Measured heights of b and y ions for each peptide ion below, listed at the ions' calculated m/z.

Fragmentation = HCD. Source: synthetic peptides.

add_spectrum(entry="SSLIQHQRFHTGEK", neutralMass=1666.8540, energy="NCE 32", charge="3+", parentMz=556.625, ions=[(147.113, 120, "y1"), (175.071, 200, "b2"), (276.155, 20, "y2"), (288.155, 180, "b3"), (333.177, 100, "y3"), (401.239, 40, "b4"), (434.225, 160, "y4"), (437.730, 30, "y7++"), (475.762, 20, "b8++"), (501.759, 140, "y8++"), (570.289, 450, "y9++"), (571.283, 70, "y5"), (634.318, 669, "y10++"), (666.357, 20, "b6"), (668.349, 10, "b11++"), (690.860, 999, "y11++"), (696.860, 50, "b12++"), (718.352, 70, "y6"), (747.402, 679, "y12++"), (761.381, 100, "b13++"), (790.918, 200, "y13++"), (874.453, 30, "y7"), (1002.512, 50, "y8"), (1139.570, 50, "y9")])

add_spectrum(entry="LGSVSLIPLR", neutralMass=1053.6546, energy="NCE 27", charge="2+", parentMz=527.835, ions=[(171.113, 170, "b2"), (175.119, 40, "y1"), (258.145, 260, "b3"), (349.732, 10, "y6++"), (357.213, 70, "b4"), (385.256, 709, "y3"), (399.266, 10, "y7++"), (442.782, 10, "y8++"), (444.245, 50, "b5"), (498.340, 420, "y4"), (557.329, 60, "b6"), (611.424, 300, "y5"), (670.413, 20, "b7"), (698.456, 999, "y6"), (797.524, 120, "y7"), (884.556, 100, "y8"), (941.578, 160, "y9")])

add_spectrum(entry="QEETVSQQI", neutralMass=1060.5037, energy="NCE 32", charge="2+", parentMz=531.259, ions=[(132.102, 726, "y1"), (258.108, 590, "b2"), (260.160, 999, "y2"), (387.151, 318, "b3"), (675.367, 431, "y6"), (802.358, 636, "b7"), (804.410, 409, "y7"), (930.416, 159, "b8")])

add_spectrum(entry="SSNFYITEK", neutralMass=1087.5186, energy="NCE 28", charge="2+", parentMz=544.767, ions=[(147.113, 150, "y1"), (175.071, 420, "b2"), (276.155, 130, "y2"), (289.114, 180, "b3"), (377.203, 669, "y3"), (400.713, 40, "y6++"), (436.183, 120, "b4"), (457.735, 50, "y7++"), (490.287, 529, "y4"), (501.251, 20, "y8++"), (599.246, 40, "b5"), (653.350, 999, "y5"), (800.419, 699, "y6"), (914.462, 739, "y7"), (1001.494, 90, "y8")])